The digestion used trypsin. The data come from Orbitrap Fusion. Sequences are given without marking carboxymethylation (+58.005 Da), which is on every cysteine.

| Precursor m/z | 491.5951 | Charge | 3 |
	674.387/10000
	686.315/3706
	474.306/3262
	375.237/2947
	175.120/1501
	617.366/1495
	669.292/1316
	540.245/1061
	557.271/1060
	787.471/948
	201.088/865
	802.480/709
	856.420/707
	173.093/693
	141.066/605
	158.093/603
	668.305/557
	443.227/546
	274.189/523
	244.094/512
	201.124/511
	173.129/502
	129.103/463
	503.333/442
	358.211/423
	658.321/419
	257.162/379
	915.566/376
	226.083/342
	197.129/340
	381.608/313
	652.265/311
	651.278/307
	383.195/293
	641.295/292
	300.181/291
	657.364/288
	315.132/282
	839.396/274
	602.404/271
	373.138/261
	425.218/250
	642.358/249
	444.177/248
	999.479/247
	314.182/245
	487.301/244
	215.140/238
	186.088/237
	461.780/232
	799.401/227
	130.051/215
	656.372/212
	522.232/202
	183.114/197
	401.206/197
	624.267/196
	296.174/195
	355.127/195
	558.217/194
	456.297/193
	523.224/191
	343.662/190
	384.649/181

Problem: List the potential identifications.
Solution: KNAENELGE(+14.02)VTVR [90%]

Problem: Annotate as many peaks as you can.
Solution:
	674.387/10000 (y(6))
	686.315/3706 (b(6))
	474.306/3262 (y(4))
	375.237/2947 (y(3))
	175.120/1501 (y(1))
	617.366/1495 (y(5))
	669.292/1316 (b(6)-NH3)
	540.245/1061 (b(5)-NH3)
	557.271/1060 (b(5))
	787.471/948 (y(7))
	201.088/865 (internal-AE)
	802.480/709 (?)
	856.420/707 (b(8))
	173.093/693 (internal-AE-CO)
	141.066/605 (?)
	158.093/603 (y(1)-NH3)
	668.305/557 (b(6)-H2O)
	443.227/546 (b(4))
	274.189/523 (y(2))
	244.094/512 (internal-EN)
	201.124/511 (internal-VT)
	173.129/502 (internal-VT-CO)
	129.103/463 (?)
	503.333/442 (?)
	358.211/423 (y(3)-NH3)
	658.321/419 (a(6))
	257.162/379 (y(2)-NH3)
	915.566/376 (?)
	226.083/342 (internal-EN-H2O)
	197.129/340 (?)
	381.608/313 (?)
	652.265/311 (?)
	651.278/307 (?)
	383.195/293 (?)
	641.295/292 (?)
	300.181/291 (y(5)-H2O²⁺)
	657.364/288 (y(6)-NH3)
	315.132/282 (internal-NAE)
	839.396/274 (b(8)-NH3)
	602.404/271 (?)
	373.138/261 (internal-ENE)
	425.218/250 (b(4)-H2O)
	642.358/249 (?)
	444.177/248 (internal-AENE)
	999.479/247 (b(9))
	314.182/245 (b(3))
	487.301/244 (?)
	215.140/238 (?)
	186.088/237 (internal-NA)
	461.780/232 (?)
	799.401/227 (b(7))
	130.051/215 (?)
	656.372/212 (y(6)-H2O)
	522.232/202 (?)
	183.114/197 (internal-VT-H2O)
	401.206/197 (internal-GE(+14.02)VT)
	624.267/196 (?)
	296.174/195 (b(3)-H2O)
	355.127/195 (internal-ENE-H2O)
	558.217/194 (?)
	456.297/193 (y(4)-H2O)
	523.224/191 (?)
	343.662/190 (b(6)²⁺)
	384.649/181 (?)

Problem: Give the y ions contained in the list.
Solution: y1, y2, y3, y4, y5, y6 and y7.